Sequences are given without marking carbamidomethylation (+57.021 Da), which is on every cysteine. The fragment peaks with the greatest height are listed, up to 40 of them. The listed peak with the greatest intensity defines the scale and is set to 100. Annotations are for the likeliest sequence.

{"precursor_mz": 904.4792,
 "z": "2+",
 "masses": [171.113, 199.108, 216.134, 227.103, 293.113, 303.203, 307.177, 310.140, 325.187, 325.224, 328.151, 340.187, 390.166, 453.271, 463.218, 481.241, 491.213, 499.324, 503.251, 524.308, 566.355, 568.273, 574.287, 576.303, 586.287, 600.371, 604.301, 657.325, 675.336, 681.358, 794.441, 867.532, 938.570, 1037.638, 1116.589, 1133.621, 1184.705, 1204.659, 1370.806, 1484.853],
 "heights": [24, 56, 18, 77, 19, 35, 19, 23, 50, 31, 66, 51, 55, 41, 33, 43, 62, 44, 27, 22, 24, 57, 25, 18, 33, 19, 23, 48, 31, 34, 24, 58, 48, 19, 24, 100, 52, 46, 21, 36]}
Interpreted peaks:
a2 171.113
b2 199.108
internal SK 216.134
internal PE 227.103
internal EY 293.113
b3-H2O 310.140
b3 328.151
internal PEI 340.187
internal PEY 390.166
internal PEII 453.271
a4 463.218
y4 481.241
b4 491.213
internal PEYL 503.251
internal PEIIL 566.355
y5 568.273
internal PEYLA 574.287
a5 576.303
b5-H2O 586.287
b5 604.301
b6-H2O 657.325
b6 675.336
y6 681.358
y7 794.441
y10-NH3 1116.589
y10 1133.621
y11 1204.659
Best hit: TPEYLAPEIILSKGYN
Confidence in the match: confident
Modified residues: none
Chemical formula: C84H130N18O26
Theoretical neutral mass: 1806.9404 Da
Error: +1.9 ppm
Bond coverage: 9 of 15
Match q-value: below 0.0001
Observed mass: 1806.944 Da
Residues whose order the peaks leave open: T1-P2, P7-I9, K13-N16

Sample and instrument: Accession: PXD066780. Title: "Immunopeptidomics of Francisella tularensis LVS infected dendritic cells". The peptides under study were measured in the absence of a protease digestion step. Spectra from Q Exactive.